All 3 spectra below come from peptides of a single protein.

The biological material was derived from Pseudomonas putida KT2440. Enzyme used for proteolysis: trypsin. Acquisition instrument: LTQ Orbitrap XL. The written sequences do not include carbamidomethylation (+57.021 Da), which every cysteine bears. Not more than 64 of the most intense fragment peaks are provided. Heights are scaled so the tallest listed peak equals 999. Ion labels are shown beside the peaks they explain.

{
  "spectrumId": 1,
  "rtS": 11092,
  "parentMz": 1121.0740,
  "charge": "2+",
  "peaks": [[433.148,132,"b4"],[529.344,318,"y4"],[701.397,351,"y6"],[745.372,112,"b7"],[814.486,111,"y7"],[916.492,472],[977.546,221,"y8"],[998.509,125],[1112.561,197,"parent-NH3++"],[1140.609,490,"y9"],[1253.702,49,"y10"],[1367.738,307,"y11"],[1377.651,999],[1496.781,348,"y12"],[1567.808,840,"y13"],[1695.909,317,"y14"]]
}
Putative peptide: SANCLKAENIYYIGDLIQR (0.99)

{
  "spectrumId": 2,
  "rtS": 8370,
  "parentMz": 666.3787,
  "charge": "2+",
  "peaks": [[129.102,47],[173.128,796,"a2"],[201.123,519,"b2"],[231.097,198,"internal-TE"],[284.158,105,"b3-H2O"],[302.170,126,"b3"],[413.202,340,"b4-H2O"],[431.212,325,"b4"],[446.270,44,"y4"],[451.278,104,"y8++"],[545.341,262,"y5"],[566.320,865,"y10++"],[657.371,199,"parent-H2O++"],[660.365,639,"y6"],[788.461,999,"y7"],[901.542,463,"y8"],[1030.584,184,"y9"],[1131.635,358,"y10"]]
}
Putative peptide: SLTEIKDVLASR (0.99)

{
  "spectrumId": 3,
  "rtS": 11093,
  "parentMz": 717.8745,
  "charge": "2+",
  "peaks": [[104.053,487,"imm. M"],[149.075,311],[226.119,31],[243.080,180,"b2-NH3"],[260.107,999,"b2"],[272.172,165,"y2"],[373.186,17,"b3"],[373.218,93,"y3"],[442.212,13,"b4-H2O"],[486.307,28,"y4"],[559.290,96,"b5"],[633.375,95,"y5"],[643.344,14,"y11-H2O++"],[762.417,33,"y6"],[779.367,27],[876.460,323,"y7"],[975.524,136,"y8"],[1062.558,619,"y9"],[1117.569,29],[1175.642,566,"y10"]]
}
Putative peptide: MQISVNEFLTPR (0.99)

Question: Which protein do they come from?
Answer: DNA-directed RNA polymerase subunit alpha (rpoA, Q88QL1).

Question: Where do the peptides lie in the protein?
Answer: MQISVNEFLTPR (1-12), SANCLKAENIYYIGDLIQR (265-283), SLTEIKDVLASR (298-309).

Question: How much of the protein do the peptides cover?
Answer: Coverage 13% (43/333 residues).